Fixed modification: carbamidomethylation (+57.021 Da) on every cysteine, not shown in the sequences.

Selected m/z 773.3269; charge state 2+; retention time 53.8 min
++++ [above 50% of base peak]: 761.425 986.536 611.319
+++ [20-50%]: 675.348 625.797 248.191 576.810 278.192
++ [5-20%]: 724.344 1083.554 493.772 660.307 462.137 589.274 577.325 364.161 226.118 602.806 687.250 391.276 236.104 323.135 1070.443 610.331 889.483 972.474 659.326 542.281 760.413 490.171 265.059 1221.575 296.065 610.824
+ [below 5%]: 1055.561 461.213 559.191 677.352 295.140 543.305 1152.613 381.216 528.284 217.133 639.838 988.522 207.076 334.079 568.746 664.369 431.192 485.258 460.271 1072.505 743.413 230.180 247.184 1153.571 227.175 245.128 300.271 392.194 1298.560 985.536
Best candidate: AGS(ph)PS(ph)PQPSGELPR(+6)
Est. probability: 0.99
Alternatives: none in contention
Modified residues: phosphorylation on S3, phosphorylation on S5 and a heavy SILAC label on R14 | Chemical formula: C52[13C]6H96N18O27P2 | Calculated mass: 1544.6369 Da | Matched intensity: 55% | Bonds covered: 7 of 13 | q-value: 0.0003 | From protein: Rho GTPase-activating protein 45 (ARHGAP45, Q92619)
Peak labels: int(PQ) (226.118), int(S(ph)P) (265.059), y_2 (278.192), b_4-H3PO4 (295.140), b_3 (296.065), y_7 2+ (381.216), y_3 (391.276), b_5-H3PO4 (462.137), y_9-NH3 2+ (485.258), int(PS(ph)PQ) (490.171), y_9 2+ (493.772), y_10-H3PO4 2+ (528.284), b_6-H3PO4 (559.191), y_11-H3PO4 2+ (576.810), y_11 2+ (625.797), y_12-H3PO4 2+ (660.307), y_6 (664.369), b_7-H3PO4 (687.250), precursor-H3PO4 2+ (724.344), y_7-H2O (743.413), y_7 (761.425), y_8 (889.483), y_9 (986.536), y_10-H3PO4 (1055.561), y_11-H3PO4 (1152.613)

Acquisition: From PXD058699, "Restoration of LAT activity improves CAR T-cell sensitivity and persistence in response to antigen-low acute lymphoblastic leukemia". The sample is from Homo sapiens. Sample details: strain: Jurkat (CD22BBz CAR clone) co-incubated with NALM6; material: cells; time: 15 min co-incubation; extract: phosphopeptides (TiO2 and Fe-NTA enrichment); fraction: high pH fraction 5. Digestion of the proteins employed trypsin. Instrument: Q Exactive HF-X, HCD.